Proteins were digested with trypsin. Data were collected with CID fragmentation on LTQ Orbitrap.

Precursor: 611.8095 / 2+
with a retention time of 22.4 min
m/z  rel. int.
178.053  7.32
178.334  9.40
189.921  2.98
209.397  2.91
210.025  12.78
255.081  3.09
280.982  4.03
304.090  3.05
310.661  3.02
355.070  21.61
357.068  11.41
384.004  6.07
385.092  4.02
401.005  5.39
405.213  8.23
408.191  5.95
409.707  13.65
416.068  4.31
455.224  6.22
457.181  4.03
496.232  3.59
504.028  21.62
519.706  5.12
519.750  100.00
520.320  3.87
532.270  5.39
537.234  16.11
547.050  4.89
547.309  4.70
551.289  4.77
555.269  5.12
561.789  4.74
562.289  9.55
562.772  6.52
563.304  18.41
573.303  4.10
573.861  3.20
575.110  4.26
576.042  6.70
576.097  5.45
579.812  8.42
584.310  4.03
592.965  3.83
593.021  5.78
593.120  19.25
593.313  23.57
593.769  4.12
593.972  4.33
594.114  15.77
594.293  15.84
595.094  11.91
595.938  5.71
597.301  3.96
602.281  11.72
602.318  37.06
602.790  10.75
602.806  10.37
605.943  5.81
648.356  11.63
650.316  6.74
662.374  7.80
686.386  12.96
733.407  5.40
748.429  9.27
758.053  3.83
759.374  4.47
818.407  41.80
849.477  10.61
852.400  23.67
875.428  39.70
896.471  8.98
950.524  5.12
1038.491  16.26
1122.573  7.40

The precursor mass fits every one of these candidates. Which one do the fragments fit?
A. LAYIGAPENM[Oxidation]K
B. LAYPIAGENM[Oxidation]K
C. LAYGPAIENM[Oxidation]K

Option C.

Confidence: 99%
Annotated peaks: y3 +NM[Oxidation]K at 408.191 | y4 +E at 537.234 | y5 +I at 650.316 | y7 +PA at 818.407 | y7²⁺ at 409.707 | y8 +G at 875.428 | y9 +Y at 1038.491 | y9²⁺ at 519.750 | y10²⁺ +A at 555.269 | b4 at 405.213 | b6 +PA at 573.303 | b7 +I at 686.386 | precursor-CH4SO²⁺ at 579.812 | precursor-H2O²⁺ at 602.806